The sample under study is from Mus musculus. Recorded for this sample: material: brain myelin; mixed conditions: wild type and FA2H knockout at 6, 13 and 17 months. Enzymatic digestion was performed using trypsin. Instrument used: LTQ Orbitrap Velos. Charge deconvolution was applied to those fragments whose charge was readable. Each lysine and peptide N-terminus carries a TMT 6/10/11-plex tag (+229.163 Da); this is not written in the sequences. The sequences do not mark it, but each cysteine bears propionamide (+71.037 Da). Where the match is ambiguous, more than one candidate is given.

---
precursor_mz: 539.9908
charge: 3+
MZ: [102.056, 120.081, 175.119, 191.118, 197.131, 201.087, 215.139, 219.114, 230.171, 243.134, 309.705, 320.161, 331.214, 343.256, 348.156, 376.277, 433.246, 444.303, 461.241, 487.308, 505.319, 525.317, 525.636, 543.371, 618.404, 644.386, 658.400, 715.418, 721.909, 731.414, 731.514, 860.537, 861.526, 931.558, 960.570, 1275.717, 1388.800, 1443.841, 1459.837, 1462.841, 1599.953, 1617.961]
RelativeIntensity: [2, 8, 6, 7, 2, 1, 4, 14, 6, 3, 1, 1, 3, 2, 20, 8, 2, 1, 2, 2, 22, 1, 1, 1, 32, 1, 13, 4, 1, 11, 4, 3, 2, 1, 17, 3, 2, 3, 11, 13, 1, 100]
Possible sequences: {"LTVDGLEKER": "almost certain, 99%"}
Modified residues: only the fixed ones; Elemental formula: C65[13C]8H126N16[15N]2O22; Error: +0.2 ppm; Backbone bonds with an ion: 7 of 9; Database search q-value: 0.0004; Source protein: Microtubule-associated protein RP/EB family member 3 (Mapre3, Q6PER3); Residues: 214-223; Organism: Mus musculus; Measured neutral mass: 1616.951 Da; Order not shown by the fragments: L6-E7, K8-E9
Identified fragments: E immonium at 102.06 | y1 at 175.12 | cleaved tag at 230.17 | y3^2 at 331.21 | b1 at 343.26 | b2 at 444.30 | b3 at 543.37 | b4 at 658.40 | b5 at 715.42 | y6 at 960.57 | y9 at 1275.72 | b9 at 1443.84 | precursor at 1617.96